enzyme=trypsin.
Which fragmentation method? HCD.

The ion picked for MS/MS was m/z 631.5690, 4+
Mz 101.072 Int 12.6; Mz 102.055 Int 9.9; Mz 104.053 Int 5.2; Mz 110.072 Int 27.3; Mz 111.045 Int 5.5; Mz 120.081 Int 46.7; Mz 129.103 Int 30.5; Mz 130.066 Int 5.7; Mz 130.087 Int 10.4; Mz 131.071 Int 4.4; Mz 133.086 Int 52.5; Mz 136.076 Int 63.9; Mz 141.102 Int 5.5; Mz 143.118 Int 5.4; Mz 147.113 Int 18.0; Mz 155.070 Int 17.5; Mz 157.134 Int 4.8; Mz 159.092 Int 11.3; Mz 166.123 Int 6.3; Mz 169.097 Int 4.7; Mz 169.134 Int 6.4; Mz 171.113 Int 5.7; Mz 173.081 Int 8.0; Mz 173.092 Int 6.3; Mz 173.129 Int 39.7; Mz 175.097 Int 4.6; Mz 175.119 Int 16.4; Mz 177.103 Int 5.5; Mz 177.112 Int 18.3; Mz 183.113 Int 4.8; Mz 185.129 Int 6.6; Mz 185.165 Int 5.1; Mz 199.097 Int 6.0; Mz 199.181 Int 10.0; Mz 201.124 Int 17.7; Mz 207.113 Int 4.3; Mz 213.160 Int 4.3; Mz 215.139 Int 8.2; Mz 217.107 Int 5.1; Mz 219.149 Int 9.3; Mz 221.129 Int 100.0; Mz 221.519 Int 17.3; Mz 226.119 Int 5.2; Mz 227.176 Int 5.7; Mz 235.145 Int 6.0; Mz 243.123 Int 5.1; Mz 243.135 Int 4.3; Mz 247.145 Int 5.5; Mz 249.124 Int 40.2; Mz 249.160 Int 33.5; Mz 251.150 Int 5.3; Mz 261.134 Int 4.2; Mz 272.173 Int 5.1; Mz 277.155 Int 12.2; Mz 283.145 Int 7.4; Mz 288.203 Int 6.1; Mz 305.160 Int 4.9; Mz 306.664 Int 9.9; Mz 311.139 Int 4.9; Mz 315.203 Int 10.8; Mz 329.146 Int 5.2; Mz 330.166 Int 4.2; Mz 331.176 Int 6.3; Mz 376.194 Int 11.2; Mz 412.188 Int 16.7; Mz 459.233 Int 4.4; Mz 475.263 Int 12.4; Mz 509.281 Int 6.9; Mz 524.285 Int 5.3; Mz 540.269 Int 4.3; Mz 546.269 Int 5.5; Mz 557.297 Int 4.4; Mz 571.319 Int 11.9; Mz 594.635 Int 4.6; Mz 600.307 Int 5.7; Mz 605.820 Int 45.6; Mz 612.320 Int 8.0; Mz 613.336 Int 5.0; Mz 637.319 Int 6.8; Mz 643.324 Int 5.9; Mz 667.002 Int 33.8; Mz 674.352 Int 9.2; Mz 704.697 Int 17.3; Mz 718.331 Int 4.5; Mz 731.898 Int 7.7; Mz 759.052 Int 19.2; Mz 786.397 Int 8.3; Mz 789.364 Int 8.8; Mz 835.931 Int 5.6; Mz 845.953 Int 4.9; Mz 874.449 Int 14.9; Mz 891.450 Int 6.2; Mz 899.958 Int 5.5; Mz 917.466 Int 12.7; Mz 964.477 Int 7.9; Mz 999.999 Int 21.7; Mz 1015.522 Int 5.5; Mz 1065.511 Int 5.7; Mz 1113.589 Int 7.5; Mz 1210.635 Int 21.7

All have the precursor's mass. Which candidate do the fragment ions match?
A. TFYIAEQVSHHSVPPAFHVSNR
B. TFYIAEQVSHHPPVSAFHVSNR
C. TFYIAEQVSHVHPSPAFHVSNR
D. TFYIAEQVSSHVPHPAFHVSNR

Select B (TFYIAEQVSHHPPVSAFHVSNR). In terms of matched b and y ions, the counts are 20 for A, 24 for B, 18 for C and 17 for D.

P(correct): 99%
Peak annotations:
221.129 a2
136.076 imm(Y)
120.081 imm(F)
605.820 y11++
249.124 b2
667.002 y18+++
249.160 int. YI-CO
110.072 imm(H)
999.999 y18++
1210.635 y11
759.052 y20+++
704.697 y19+++
412.188 b3
175.119 y1
917.466 y8
101.072 imm(Q)
475.263 y4
277.155 int. YI
376.194 y3
102.055 imm(E)
306.664 y5++
674.352 y12++
786.397 y14++
612.320 y5
964.477 y17++
1113.589 y10
283.145 int. FY-CO
185.129 int. IA
891.450 y16-NH3++
643.324 y17+++
600.307 y16+++
835.931 y15++
899.958 y16++
329.146 int. AEQ
311.139 int. FY
157.134 int. IA-CO
557.297 y10++
459.233 y8++